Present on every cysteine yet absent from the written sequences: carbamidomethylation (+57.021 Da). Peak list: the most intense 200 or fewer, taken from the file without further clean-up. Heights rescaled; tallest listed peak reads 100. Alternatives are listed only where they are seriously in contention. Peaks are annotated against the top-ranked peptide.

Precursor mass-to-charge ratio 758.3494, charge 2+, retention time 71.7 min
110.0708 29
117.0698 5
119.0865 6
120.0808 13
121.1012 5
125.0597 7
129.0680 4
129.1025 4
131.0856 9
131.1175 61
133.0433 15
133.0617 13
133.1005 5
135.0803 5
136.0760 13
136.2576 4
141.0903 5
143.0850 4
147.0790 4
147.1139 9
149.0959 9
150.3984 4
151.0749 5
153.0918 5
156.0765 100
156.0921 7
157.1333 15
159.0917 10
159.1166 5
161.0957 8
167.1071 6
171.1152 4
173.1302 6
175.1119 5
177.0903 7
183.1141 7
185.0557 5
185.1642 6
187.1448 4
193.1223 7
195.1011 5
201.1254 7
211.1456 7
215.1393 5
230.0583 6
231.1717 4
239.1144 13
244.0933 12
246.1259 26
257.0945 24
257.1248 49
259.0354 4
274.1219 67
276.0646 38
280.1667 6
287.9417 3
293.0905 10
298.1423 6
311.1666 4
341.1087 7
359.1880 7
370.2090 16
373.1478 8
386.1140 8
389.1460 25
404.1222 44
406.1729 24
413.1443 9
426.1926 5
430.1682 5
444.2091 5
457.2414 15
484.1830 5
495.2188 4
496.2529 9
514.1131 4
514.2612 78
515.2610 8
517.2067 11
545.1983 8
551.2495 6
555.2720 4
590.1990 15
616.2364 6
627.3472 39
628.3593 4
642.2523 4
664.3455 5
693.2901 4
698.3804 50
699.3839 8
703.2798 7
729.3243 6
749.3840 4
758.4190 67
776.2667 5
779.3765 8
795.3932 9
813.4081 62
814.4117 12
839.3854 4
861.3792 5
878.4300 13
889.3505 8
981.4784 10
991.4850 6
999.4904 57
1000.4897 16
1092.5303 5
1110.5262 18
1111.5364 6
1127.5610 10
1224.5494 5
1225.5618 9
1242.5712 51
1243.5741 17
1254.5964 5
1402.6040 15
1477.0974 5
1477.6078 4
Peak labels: 156.08 y1, 257.12 y2, 370.21 y3, 457.24 y4, 514.26 y5, 627.35 y6, 698.38 y7, 813.41 y8, 999.49 y9, 1127.56 y10, 1242.57 y11, 1402.60 y12, 274.12 b2, 389.15 b3, 517.21 b4, 703.28 b5, 889.35 b7, 239.11 y2-H2O, 496.25 y5-H2O, 795.39 y8-H2O, 981.48 y9-H2O, 1110.53 y10-NH3, 555.27 y10-H2O++, 1224.55 y11-H2O, 1225.56 y11-NH3, 693.29 y12-NH3++, 246.13 a2, 187.14 internal-LT-CO, 215.14 internal-LT, 244.09 internal-DQ, 276.06 internal-CD, 373.15 internal-WDA, 404.12 internal-CDQ, 430.17 internal-DQW, 545.20 internal-DQWD, 590.20 internal-CDQW, 110.07 H immonium, 133.04 C(cam) immonium, 159.09 W immonium, 515.26 y5 isotope, 699.38 y7 isotope, 814.41 y8 isotope, 1000.49 y9 isotope, 1111.54 y10-NH3 isotope, 1243.57 y11 isotope
Leading candidate: ICDQWDALGSLTH (near certain)
Modified residues: only the fixed ones; Molecular formula: C65H98N18O22S; Precursor error: +1.2 ppm; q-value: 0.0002; From protein: Alpha-actinin-4 (ACTN4, O43707); Residues: 498-510; Peptide ends: one end was not made by the enzyme

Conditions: The specimen is from Homo sapiens. The sample: material: laser-microdissected kidney biopsy tissue (FFPE); clinical group: idiopathic nephrotic syndrome. Enzyme: trypsin. Fragment spectra were generated by HCD and measured on Orbitrap Exploris 480.